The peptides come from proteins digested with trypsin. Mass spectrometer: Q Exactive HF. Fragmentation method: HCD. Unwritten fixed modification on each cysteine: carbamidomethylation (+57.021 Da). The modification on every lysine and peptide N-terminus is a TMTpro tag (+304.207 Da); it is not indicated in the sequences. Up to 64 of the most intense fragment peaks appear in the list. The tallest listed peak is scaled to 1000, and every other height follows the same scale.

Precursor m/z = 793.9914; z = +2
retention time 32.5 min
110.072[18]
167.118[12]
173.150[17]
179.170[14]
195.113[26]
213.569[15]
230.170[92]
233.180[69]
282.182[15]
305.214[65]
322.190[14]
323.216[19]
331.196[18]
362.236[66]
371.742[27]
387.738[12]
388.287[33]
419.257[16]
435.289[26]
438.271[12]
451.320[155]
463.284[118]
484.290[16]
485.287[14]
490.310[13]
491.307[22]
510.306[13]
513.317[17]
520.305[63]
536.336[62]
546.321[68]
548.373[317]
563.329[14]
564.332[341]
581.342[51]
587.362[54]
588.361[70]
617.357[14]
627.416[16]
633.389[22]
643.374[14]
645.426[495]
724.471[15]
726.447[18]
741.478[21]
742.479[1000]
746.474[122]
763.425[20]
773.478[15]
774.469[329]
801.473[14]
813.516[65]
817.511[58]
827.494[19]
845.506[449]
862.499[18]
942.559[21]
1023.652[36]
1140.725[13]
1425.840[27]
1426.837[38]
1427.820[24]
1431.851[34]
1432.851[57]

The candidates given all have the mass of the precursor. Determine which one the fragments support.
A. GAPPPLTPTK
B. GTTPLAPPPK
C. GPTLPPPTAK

B, which is GTTPLAPPPK.

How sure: 99%
Ion assignments: 742.48 -> y4 | 645.43 -> y3 | 845.51 -> b6 | 564.33 -> b3 | 774.47 -> b5 | 548.37 -> y2 | 451.32 -> y1 | 746.47 -> a5 | 463.28 -> b2 | 546.32 -> b3-H2O | 362.24 -> b1 | 305.21 -> whole tag | 813.52 -> y5 | 536.34 -> a3 | 817.51 -> a6 | 1023.65 -> y7 | 435.29 -> a2 | 195.11 -> internal-PP | 942.56 -> b7 | 827.49 -> b6-H2O | 627.42 -> y3-H2O | 282.18 -> internal-PLA | 724.47 -> y4-H2O | 643.37 -> b4-H2O | 167.12 -> internal-PP-CO